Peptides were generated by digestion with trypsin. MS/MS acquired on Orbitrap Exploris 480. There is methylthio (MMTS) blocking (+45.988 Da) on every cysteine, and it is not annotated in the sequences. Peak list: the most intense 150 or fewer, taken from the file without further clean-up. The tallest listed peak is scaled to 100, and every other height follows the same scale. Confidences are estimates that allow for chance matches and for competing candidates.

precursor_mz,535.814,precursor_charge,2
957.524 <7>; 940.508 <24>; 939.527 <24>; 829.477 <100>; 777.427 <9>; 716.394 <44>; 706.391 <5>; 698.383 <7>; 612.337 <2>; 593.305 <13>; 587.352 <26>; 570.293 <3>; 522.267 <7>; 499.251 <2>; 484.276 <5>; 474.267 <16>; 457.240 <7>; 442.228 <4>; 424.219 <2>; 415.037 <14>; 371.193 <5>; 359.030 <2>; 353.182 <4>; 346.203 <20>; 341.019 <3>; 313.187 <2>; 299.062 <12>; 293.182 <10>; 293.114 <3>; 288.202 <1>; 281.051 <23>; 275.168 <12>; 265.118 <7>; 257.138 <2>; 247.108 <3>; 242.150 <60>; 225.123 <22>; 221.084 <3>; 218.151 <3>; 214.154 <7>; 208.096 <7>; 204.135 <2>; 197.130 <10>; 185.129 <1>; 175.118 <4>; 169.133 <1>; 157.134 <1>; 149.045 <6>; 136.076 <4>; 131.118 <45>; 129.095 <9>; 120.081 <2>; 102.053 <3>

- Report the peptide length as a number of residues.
  10 residues long.

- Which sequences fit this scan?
  LQIEIQAGAK (0.99)

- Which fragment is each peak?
  a2 (214.154); y2 (218.151); b2-17 (225.123); b2 (242.150); y3 (275.168); int(IQA) (313.187); y4 (346.203); int(QIE-18) (353.182); int(QIE) (371.193); int(EIQA) (442.228); y5-17 (457.240); y5 (474.267); b4 (484.276); y6 (587.352); y7-18 (698.383); y7 (716.394); y8 (829.477); y9-18 (939.527); y9-17 (940.508)